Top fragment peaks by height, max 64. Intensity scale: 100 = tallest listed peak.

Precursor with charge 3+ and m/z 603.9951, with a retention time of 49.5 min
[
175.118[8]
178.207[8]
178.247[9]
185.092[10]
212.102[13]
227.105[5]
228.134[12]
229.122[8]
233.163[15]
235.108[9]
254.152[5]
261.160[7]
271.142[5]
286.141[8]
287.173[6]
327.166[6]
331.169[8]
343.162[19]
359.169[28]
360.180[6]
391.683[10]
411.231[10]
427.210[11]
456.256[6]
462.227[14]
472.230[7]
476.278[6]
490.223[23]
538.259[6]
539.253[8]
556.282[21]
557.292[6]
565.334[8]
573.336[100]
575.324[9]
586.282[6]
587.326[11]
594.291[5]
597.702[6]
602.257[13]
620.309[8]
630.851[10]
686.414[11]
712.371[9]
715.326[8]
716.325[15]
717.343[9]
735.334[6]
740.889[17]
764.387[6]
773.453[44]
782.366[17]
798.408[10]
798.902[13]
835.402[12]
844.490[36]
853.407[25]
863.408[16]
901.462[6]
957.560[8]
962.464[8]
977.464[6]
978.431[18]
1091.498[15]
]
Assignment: QAAVDAPEALASIPSLTR [0.99]
PTMs: none
Elemental formula: C78H132N22O27
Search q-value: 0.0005
Precursor neutral mass: 1808.963 Da
Peaks accounted for: [(573.336, "y5"), (773.453, "y7"), (844.490, "y8"), (853.407, "b9"), (556.282, "b6"), (782.366, "b8"), (835.402, "b9-18"), (686.414, "y6"), (712.371, "y14-17^2+"), (286.141, "int(AVD)"), (175.118, "y1"), (539.253, "b6-17"), (957.560, "y9"), (287.173, "y5^2+"), (538.259, "b6-18"), (476.278, "y4"), (271.142, "b3")]

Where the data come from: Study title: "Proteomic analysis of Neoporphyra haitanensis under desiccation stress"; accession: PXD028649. Sample source (organism): Pyropia haitanensis. Experimental condition: material: thalli; treatment: desiccation to 5% relative water content. The proteins had been digested by trypsin. Instrument used: Orbitrap Fusion Lumos. Fragmentation used: HCD.